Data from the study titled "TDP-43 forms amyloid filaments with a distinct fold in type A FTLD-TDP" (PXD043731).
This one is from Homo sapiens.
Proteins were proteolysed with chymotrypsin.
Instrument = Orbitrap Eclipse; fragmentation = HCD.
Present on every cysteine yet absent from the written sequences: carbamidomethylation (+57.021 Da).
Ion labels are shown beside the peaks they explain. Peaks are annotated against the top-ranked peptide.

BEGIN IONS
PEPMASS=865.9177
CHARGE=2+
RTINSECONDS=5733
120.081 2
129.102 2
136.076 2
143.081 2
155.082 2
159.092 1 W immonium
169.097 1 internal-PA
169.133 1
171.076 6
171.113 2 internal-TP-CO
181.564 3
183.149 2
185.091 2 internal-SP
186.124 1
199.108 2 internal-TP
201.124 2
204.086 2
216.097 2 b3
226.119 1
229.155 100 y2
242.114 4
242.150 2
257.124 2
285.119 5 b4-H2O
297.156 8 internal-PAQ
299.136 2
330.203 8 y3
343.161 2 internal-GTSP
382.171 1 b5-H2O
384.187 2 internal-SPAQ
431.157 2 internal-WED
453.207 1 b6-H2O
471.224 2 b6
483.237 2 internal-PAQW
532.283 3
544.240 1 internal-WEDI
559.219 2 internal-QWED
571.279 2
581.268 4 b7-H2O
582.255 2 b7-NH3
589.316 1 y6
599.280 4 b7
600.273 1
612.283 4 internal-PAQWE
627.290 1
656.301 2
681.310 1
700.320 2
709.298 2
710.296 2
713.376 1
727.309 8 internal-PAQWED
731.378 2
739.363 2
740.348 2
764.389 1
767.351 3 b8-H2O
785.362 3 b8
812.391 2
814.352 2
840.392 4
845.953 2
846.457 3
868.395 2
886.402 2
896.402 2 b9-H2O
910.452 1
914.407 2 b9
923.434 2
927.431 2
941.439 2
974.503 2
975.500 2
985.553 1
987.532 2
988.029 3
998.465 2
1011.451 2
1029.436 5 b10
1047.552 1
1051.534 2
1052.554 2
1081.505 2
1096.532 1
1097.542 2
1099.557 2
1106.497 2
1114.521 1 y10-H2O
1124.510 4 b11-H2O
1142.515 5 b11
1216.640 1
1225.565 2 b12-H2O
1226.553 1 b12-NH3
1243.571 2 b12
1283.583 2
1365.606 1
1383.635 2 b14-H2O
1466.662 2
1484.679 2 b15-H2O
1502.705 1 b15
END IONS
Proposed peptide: GGTSPAQWEDITGTTPL
Estimated confidence: 99%
PTMs: none
Theoretical neutral mass: 1729.8159 Da
Mass error: +2.9 ppm
Explained intensity: 64%
Bonds covered: 10 of 16
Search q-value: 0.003
Protein match: Ankyrin-3 (ANK3, Q12955)
Taxon: Homo sapiens
Neutral mass: 1729.821 Da